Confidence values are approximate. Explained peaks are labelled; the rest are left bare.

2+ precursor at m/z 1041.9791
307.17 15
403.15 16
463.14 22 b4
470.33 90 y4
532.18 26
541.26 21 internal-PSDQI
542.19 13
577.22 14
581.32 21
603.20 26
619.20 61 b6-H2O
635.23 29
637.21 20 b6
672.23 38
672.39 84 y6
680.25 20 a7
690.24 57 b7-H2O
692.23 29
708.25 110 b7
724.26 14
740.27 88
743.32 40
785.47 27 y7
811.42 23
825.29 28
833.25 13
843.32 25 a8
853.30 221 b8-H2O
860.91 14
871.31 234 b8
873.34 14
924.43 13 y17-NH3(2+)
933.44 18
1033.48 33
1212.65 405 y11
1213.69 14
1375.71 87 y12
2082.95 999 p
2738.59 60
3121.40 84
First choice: MSEDSSAYPSDQISDPLIK
Match probability: 90%
Molecular formula: C88H139N21O35S | Error: -1.3 ppm | Intensity explained: 79% | Backbone bonds with an ion: 7 of 18 | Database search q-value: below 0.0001

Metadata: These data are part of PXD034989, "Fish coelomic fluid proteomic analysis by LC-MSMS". Cleaved with trypsin. Source instrument: timsTOF Pro.